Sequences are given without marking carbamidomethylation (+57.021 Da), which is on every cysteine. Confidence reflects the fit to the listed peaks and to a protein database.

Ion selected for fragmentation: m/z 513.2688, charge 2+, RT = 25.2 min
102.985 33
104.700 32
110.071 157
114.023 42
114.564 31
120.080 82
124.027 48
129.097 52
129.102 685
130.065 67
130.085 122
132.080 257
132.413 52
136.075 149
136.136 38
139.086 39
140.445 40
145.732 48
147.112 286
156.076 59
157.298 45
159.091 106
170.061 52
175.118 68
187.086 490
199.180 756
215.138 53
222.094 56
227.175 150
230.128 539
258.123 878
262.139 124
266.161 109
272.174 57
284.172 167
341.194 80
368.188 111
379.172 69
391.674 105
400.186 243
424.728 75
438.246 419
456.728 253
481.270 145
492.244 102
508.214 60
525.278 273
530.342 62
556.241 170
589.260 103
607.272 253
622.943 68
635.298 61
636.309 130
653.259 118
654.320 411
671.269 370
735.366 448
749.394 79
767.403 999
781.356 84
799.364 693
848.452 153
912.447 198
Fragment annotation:
147.112  y(1)+ +K
262.139  y(2)+ +D
556.241  y(4)+ +M(+15.99)F
671.269  y(5)+ +D
799.364  y(6)+ +K
400.186  y(6)++
912.447  y(7)+ +L
456.728  y(7)++
227.175  b(2)+ +LL
129.102  y(1)-H2O+
130.085  y(1)-NH3+
492.244  y(4)-CH4SO+
607.272  y(5)-CH4SO+
653.259  y(5)-H2O+
735.366  y(6)-CH4SO+
781.356  y(6)-H2O+
368.188  y(6)-CH4SO++
391.674  y(6)-NH3++
848.452  y(7)-CH4SO+
424.728  y(7)-CH4SO++
199.180  a(2)+
481.270  p-CH4SO++
120.080  immonium F
Candidate sequences:
  LLKDM(+15.99)FDK | 0.99
Share of listed intensity explained: 47%
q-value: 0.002
Protein match: Hypothetical lipoprotein (Fjoh_2407, A5FH93)
Residues: 86-93
Organism: Flavobacterium johnsoniae
Residues the ladder does not order: M5-F6
Likely co-fragmented peptide: AWLESPGHK/2 at m/z 512.76, with b(2)+ 258.123, y(2)+ 284.172, y(3)+ 341.194, y(4)+ 438.246, y(5)+ 525.278, y(6)+ 654.320, y(7)+ 767.403

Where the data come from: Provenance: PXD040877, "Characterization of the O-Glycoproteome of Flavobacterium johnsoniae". Sample species: Flavobacterium johnsoniae UW101. Digestion: trypsin. Source instrument: Orbitrap Fusion Lumos.